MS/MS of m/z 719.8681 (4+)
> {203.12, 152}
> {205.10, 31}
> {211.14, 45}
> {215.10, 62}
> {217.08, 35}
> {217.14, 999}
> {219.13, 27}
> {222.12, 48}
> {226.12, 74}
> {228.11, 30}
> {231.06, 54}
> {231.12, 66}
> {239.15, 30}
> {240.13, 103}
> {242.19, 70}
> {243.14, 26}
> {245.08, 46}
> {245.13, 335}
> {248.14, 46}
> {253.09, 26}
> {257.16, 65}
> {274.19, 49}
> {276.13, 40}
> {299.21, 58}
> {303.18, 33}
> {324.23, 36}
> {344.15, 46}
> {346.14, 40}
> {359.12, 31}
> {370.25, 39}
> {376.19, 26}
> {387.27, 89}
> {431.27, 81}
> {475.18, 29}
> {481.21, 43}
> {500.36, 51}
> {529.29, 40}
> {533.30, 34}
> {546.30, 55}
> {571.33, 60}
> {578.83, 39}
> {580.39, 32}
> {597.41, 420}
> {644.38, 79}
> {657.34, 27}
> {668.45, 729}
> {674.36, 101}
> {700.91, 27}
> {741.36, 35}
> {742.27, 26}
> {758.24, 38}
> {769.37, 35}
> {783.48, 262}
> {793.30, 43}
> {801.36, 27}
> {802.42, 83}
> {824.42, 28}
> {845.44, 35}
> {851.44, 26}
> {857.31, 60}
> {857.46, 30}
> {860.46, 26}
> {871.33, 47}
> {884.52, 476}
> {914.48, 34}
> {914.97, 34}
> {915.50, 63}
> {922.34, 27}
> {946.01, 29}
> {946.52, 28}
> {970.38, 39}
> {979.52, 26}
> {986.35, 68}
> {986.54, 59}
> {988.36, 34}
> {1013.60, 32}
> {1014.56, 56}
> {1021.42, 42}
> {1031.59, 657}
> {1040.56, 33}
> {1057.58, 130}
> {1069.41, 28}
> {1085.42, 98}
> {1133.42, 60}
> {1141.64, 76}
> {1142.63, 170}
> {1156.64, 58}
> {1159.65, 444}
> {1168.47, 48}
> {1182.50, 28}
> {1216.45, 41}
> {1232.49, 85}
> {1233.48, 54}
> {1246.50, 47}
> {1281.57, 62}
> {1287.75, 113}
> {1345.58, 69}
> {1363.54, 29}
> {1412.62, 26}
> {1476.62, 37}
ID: IMVDENM[+15.9949]HDIDFLKQFTDAPILVR
Estimated probability: 98%
Calculated mass: 2875.4248 Da
Cleavages seen: 12 of 23
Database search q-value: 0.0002
Protein's organism: Nitrospira moscoviensis
Assigned peaks: y2 274.19, y3 387.27, y4 500.36, y5 597.41, y5^2+ 299.21, y6 668.45, y7 783.48, y8 884.52, y9 1031.59, y10 1159.65, y11 1287.75, y11^2+ 644.38, b2 245.13, b12 1476.62, y2-NH3 257.16, y3-NH3 370.25, y10-H2O 1141.64, y10-NH3 1142.63, y10-H2O^2+ 571.33, b12-CH4SO 1412.62, a2 217.14, MV-CO internal 203.12, PI internal 211.14, VD internal 215.10, TD internal 217.08, MV internal 231.12, LK internal 242.19, DE internal 245.08, QF-CO internal 248.14, HD internal 253.09, QF internal 276.13, PIL internal 324.23, VDE internal 344.15, MVD internal 346.14, DEN internal 359.12, IDF internal 376.19, HDID internal 481.21

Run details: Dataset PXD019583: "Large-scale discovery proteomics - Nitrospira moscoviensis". Species of origin: Nitrospira moscoviensis. Conditions of this sample: strain: M-1; genome: NZ_CP011801.1; material: cells; medium: NOB mineral salts medium with nitrite; setting: membrane bioreactor, steady state; extract: membrane protein fraction (DDM solubilised). Peptides were generated by digestion with trypsin. The mass spectrometer used for acquisition was Q Exactive.